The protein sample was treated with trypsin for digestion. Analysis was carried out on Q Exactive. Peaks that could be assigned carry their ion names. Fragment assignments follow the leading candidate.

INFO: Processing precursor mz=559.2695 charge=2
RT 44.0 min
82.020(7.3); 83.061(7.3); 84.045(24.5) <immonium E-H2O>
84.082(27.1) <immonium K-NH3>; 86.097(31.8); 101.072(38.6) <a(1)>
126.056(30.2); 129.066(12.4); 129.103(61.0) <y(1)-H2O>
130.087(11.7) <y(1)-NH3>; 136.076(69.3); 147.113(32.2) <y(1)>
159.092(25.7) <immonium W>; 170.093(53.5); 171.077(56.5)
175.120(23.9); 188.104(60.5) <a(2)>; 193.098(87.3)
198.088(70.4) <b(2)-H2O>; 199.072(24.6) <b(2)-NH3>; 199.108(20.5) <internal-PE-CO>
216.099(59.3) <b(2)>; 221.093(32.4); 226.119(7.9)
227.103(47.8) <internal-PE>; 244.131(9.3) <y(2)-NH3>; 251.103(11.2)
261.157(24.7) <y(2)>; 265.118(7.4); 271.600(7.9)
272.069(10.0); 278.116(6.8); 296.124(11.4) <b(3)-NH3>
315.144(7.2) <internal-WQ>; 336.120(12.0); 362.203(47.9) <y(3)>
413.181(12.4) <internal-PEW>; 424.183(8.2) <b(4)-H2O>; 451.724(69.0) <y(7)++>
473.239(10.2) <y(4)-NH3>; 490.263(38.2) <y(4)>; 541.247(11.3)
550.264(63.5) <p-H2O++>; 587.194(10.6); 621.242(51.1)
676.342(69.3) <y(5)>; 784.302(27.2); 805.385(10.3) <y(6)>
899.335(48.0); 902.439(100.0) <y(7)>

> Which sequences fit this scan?
QSPEWQTNK [very strong]

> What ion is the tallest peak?
m/z 902.439 is assigned as y(7), that is, the last 7 residues (PEWQTNK), charge 1+.